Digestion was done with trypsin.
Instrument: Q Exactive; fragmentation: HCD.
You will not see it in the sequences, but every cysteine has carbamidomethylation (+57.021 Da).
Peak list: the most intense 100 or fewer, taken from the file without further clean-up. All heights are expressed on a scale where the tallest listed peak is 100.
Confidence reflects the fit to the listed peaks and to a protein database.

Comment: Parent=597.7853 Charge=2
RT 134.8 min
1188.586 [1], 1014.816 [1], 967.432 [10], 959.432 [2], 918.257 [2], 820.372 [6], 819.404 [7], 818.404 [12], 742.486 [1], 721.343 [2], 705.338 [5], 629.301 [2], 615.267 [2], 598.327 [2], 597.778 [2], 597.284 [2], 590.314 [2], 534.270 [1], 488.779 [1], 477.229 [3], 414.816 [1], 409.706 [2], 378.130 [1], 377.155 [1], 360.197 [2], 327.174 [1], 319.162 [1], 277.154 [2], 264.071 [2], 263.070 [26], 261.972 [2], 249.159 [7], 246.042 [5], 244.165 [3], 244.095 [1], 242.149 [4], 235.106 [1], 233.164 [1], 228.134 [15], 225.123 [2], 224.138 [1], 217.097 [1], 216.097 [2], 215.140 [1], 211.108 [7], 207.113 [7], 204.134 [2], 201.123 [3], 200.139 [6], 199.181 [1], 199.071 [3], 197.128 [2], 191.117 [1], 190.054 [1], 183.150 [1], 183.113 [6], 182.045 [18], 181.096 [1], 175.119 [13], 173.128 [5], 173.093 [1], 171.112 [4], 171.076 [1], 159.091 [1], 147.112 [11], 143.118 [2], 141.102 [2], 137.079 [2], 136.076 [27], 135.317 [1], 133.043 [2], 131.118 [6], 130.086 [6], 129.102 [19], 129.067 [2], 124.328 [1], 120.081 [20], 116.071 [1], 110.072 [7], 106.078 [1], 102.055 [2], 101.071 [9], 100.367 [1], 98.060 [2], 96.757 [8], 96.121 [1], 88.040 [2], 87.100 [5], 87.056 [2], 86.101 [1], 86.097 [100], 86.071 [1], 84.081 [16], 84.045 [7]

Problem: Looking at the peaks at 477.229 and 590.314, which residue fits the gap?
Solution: Measured gap 113.085 versus residue mass 113.084: a match to leucine or isoleucine (L/I).

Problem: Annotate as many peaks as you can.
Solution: 84.045 is imm. E-H2O; 84.081 is imm. K-NH3; 86.097 is imm. L/I; 87.056 is imm. N; 87.100 is imm. L/I isotope; 88.040 is imm. D; 102.055 is imm. E; 120.081 is imm. F; 129.102 is y1-H2O; 130.086 is y1-NH3; 147.112 is y1; 200.139 is a2; 211.108 is b2-NH3; 228.134 is b2; 378.130 is internal-FDD; 477.229 is y4; 590.314 is y5; 705.338 is y6; 820.372 is y7; 967.432 is y8

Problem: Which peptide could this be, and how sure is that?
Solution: INFDDINSEK, 99%

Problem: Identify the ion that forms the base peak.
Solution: mz=86.097; ion=imm. L/I; description=the immonium ion of leucine or isoleucine

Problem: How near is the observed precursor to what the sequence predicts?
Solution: With a calculated m/z of 597.7855, the error comes to -0.3 ppm.

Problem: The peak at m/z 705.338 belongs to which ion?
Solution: m/z 705.338 is due to y6, that is, the last 6 residues (DINSEK), charge 1+.

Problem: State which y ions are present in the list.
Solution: y1, y4, y5, y6, y7 and y8.